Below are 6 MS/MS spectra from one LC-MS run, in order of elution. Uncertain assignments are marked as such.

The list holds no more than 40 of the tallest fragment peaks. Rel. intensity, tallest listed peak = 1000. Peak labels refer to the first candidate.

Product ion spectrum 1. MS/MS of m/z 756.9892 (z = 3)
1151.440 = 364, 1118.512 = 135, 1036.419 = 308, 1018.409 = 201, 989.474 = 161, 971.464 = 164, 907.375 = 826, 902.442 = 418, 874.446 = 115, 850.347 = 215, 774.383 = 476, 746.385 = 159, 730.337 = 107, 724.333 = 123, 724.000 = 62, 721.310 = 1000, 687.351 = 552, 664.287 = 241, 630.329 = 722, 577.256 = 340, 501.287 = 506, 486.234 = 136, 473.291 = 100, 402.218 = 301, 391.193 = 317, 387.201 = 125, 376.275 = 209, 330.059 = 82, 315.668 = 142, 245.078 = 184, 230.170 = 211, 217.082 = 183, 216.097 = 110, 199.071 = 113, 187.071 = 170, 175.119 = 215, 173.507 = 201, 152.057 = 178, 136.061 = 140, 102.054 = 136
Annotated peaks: 721.310 [y7], 907.375 [y9], 630.329 [b4], 687.351 [b5], 501.287 [b3], 774.383 [b6], 902.442 [b7], 1151.440 [y11], 577.256 [y5], 391.193 [y3], 1036.419 [y10], 402.218 [b2], 664.287 [y6], 175.119 [y1], 850.347 [y8], 230.170 [whole tag], 1018.409 [y10-H2O], 245.078 [Q[+0.9840]D internal], 217.082 [SQ[+0.9840] internal], 187.071 [EG internal], 971.464 [b8-H2O], 989.474 [b8], 746.385 [a6], 102.054 [imm. E], 1118.512 [b9], 874.446 [a7], 199.071 [SQ[+0.9840]-H2O internal], 216.097 [SQ internal], 473.291 [a3]
Plausible peptides:
1. [+229.1629]-GDVEGSQSQ[+0.9840]DEGEGSGESER, probability 0.98
Theoretical neutral mass: 2267.9465 Da | Precursor error: -0.3 ppm

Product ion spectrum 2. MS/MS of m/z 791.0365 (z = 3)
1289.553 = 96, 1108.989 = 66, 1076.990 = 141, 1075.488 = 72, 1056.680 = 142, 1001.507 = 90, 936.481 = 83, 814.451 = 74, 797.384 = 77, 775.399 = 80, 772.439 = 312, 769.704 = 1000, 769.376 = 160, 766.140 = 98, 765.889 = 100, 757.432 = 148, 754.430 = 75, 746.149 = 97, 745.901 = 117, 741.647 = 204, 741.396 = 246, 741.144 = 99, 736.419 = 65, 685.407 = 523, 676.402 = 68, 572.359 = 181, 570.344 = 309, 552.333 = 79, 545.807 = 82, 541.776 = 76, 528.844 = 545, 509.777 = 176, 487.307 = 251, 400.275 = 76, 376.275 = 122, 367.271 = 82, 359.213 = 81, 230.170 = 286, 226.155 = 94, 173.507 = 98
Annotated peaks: 769.704 [precursor-CH4SO 3+], 230.170 [whole tag], 509.777 [y7-CH4SO 2+], 376.275 [y1], 1289.553 [b9], 541.776 [y7 2+]
Plausible peptides:
1. [+229.1629]-LEGQ[+0.9840]EEEEDNRDSSM[+15.9949]K[+229.1629], probability 0.35
2. something else, probability 0.65

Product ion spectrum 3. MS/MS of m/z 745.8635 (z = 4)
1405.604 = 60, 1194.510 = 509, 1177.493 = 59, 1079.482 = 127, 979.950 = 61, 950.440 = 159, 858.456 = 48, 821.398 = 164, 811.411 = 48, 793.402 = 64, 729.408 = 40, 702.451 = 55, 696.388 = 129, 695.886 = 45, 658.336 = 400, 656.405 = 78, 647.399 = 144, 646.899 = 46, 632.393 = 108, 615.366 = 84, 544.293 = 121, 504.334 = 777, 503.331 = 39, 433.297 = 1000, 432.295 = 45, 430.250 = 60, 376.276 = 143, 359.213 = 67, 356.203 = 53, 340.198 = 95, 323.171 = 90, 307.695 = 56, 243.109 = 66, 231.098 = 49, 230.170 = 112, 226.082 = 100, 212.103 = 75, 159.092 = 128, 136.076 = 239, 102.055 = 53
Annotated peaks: 433.297 [y2], 504.334 [y3], 136.076 [imm. Y], 376.276 [y1], 159.092 [imm. W], 230.170 [whole tag], 632.393 [y4], 615.366 [y4-NH3], 212.103 [PN internal], 243.109 [NQ internal], 102.055 [a1], 231.098 [TE internal], 858.456 [y6-NH3], 729.408 [y5-NH3]
Plausible peptides:
1. EANNYEEDPNK[+229.1629]PTSWTENQAGK[+229.1629], probability 0.60
2. something else, probability 0.40

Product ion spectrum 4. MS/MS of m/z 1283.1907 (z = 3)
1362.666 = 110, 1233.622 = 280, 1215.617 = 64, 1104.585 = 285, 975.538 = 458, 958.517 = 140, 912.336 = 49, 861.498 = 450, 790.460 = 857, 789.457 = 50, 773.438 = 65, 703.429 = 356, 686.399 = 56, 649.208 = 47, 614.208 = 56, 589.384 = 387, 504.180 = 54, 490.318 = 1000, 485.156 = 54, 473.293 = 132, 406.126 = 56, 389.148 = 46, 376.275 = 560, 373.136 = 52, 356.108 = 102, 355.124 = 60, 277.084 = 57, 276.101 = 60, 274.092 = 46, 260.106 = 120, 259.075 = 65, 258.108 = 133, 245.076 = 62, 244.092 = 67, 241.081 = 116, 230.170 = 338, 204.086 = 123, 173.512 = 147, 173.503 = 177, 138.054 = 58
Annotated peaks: 490.318 [y2], 790.460 [y5], 376.275 [y1], 975.538 [y7], 861.498 [y6], 589.384 [y3], 703.429 [y4], 230.170 [whole tag], 1104.585 [y8], 1233.622 [y9], 958.517 [y7-NH3], 258.108 [QE internal], 473.293 [y2-NH3], 260.106 [b2], 1362.666 [y10], 244.092 [DQ internal], 259.075 [EM[+15.9949]-H2O internal], 773.438 [y5-NH3], 1215.617 [y9-H2O], 245.076 [ED internal], 355.124 [QED-H2O internal], 277.084 [EM[+15.9949] internal], 406.126 [EM[+15.9949]E internal], 686.399 [y4-NH3], 504.180 [b4], 373.136 [QED internal], 389.148 [b3]
Plausible peptides:
1. MQEDEFDQGNQEQEDNSNAEM[+15.9949]EEENASNVNK[+229.1629], probability 0.70
2. M[+15.9949]QEDEFDQGNQEQEDNSNAEMEEENASNVNK[+229.1629], probability 0.20
The doubt is over which residue is modified.

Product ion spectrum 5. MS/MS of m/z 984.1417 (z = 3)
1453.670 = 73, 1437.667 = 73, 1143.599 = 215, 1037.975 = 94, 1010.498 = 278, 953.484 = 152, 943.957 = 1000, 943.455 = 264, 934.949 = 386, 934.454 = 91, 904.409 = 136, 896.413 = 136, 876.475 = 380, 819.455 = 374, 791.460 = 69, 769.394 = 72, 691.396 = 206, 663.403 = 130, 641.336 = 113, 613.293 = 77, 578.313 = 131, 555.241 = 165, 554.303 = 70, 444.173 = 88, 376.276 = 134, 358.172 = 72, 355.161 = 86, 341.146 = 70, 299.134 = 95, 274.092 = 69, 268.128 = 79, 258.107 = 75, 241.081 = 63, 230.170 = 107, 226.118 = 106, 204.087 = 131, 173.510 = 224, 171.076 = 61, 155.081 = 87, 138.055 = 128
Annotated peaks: 876.475 [b7], 819.455 [b6], 1010.498 [y12], 1143.599 [b10], 691.396 [b5], 953.484 [y11], 904.409 [y20 2+], 578.313 [b4], 663.403 [a5], 641.336 [y7], 230.170 [whole tag], 226.118 [GPA internal], 299.134 [GPSG internal], 1037.975 [y23 2+], 268.128 [GPP[+15.9949] internal], 258.107 [P[+15.9949]GS internal], 1437.667 [y16], 769.394 [y9], 554.303 [y6], 341.146 [GP[+15.9949]P[+15.9949]G internal], 791.460 [a6]
Plausible peptides:
1. [+229.1629]-GFSGLQGPP[+15.9949]GP[+15.9949]P[+15.9949]GSP[+15.9949]GEQGPSGASGPAGPR, probability 0.35
2. something else, probability 0.65

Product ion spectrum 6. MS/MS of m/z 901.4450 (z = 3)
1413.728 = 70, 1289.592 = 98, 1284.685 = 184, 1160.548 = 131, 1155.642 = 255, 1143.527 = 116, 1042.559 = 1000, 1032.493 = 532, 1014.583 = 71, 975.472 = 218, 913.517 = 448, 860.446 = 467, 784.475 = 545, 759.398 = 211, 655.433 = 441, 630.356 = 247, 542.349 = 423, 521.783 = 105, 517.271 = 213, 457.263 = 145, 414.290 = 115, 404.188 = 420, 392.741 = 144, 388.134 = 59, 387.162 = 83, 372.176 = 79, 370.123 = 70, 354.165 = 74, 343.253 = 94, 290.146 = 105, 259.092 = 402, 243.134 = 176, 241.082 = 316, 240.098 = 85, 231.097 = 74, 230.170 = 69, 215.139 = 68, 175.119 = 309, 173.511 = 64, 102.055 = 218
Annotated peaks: 1042.559 [b7], 784.475 [b5], 1032.493 [y9], 860.446 [y7], 913.517 [b6], 655.433 [b4], 542.349 [b3], 404.188 [y3], 259.092 [EE internal], 241.082 [EE-H2O internal], 175.119 [y1], 1155.642 [b8], 630.356 [y5], 975.472 [y8], 102.055 [imm. E], 517.271 [y4], 759.398 [y6], 1284.685 [b9], 243.134 [LE internal], 457.263 [TELI internal], 1160.548 [y10], 1143.527 [y10-NH3], 414.290 [b2], 290.146 [y2], 1289.592 [y11], 343.253 [b1], 387.162 [y3-NH3], 372.176 [LEE internal], 231.097 [TE internal], 354.165 [LEE-H2O internal], 370.123 [EEE-H2O internal], 1413.728 [b10], 230.170 [whole tag], 215.139 [LE-CO internal], 388.134 [EEE internal]
Plausible peptides:
1. [+229.1629]-IAQLEEELEEEQGN[+0.9840]TELINDR, probability 0.99
Theoretical neutral mass: 2701.3133 Da | Precursor error: -0.0 ppm

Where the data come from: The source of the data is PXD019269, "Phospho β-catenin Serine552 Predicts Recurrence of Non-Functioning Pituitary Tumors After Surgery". Taxon: Homo sapiens. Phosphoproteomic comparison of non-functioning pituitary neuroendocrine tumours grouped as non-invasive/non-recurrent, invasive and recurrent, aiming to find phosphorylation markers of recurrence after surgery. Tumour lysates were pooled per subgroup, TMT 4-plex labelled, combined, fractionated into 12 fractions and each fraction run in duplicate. Experimental condition: material: pituitary tumour tissue; clinical group: non-functioning pituitary tumour; extract: TiO2 phosphopeptide enrichment; tmt channels: non-invasive/non-recurrent (126), invasive (127, 129), recurrent (130); fraction: bRPLC fraction 7. The proteins were cleaved with trypsin. Setup: LTQ Orbitrap, HCD.